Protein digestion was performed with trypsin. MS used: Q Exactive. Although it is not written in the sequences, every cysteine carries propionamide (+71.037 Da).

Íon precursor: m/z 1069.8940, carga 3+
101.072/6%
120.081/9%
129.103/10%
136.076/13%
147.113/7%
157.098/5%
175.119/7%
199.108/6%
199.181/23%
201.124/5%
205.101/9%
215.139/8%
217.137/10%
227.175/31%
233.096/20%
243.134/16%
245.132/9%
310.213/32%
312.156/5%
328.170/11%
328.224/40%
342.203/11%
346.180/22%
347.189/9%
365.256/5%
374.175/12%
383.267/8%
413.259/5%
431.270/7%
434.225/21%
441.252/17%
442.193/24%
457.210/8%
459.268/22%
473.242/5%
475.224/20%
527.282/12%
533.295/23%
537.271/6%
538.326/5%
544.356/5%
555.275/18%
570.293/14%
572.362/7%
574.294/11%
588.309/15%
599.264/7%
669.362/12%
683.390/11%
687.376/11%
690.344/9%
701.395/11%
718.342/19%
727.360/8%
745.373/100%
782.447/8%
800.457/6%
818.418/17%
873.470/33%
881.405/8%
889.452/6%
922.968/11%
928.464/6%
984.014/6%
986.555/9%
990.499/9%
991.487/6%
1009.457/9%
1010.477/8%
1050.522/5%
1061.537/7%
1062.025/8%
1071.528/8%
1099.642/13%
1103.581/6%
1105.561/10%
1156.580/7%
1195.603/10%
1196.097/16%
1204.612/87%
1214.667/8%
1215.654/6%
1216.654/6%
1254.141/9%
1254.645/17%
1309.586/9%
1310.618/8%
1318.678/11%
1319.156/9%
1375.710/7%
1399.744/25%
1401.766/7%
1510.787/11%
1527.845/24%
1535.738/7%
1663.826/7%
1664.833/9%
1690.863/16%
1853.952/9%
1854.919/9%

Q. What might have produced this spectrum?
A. LLTMIEVPTGGELYYQGQDLLKPDVSAEK
Reliability: 0.99

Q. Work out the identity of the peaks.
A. y7 = 745.373; y22++ = 1204.612; b3 = 328.224; y8 = 873.470; b3-H2O = 310.213; b2 = 227.175; y13 = 1399.744; PTGGE internal = 442.193; y5 = 533.295; a2 = 199.181; b4 = 459.268; LTM internal = 346.180; y4 = 434.225; TM internal = 233.096; TMIE internal = 475.224; PTGGEL internal = 555.275; b4-H2O = 441.252; y23++ iso1 = 1254.645; y22-NH3++ = 1196.097; IE internal = 243.134; y15 = 1690.863; imm Y = 136.076; y10 = 1099.642; MIE internal = 374.175; b6 = 701.395; LTM-H2O internal = 328.170; y14-NH3 = 1510.787; IEV internal = 342.203; b6-H2O = 683.390; y24++ = 1318.678; y1-H2O = 129.103; y20++ = 1105.561; y22-H2O++ = 1195.603; MI-CO internal = 217.137; y3 = 347.189; y16 = 1853.952; TM-CO internal = 205.101; MI internal = 245.132; y23++ = 1254.141; y9 = 986.555; b7-H2O = 782.447; LT internal = 215.139; y7-H2O = 727.360; y11 = 1214.667; a4 = 431.270; y1 = 147.113; b7 = 800.457; y17++ = 984.014; imm Q = 101.072; PT internal = 199.108; MIEV internal = 473.242; PDV internal = 312.156

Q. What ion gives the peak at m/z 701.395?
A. m/z 701.395: b6, the first 6 residues (LLTMIE), charge 1+.

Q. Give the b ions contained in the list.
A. b2, b3, b4, b6 and b7.